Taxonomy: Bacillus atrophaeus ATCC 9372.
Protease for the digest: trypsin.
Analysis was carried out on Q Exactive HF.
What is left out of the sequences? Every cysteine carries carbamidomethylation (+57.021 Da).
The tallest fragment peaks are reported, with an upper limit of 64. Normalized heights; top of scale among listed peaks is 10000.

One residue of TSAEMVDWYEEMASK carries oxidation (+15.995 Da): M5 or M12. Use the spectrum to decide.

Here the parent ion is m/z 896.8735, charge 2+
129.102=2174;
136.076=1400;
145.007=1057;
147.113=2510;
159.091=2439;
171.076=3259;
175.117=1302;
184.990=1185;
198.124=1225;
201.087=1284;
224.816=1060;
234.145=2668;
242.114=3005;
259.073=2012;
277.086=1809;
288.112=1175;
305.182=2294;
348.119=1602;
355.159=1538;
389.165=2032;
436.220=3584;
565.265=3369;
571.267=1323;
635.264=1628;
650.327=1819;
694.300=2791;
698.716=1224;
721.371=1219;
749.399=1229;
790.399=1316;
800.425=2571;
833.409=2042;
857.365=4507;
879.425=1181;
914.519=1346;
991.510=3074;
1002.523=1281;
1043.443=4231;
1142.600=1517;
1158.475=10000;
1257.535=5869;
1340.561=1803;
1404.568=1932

Ion(s) y7 at 857.365, y9 at 1158.475 and y10 at 1257.535: match for M5, no match for M12. The peptide is TSAEM(ox)VDWYEEMASK; the site is M5.

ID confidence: 0.99
Labelled peaks:
147.11  y1
234.15  y2
305.18  y3
436.22  y4
565.27  y5
694.30  y6
857.37  y7
1043.44  y8
1158.48  y9
1257.54  y10
1404.57  y11
389.17  b4
635.26  b6
129.10  y1-H2O
171.08  b2-H2O
242.11  b3-H2O
571.27  b6-CH4SO
201.09  internal AE
259.07  internal EM(ox)-H2O
277.09  internal EM(ox)
348.12  internal AEM(ox)
136.08  imm. Y
159.09  imm. W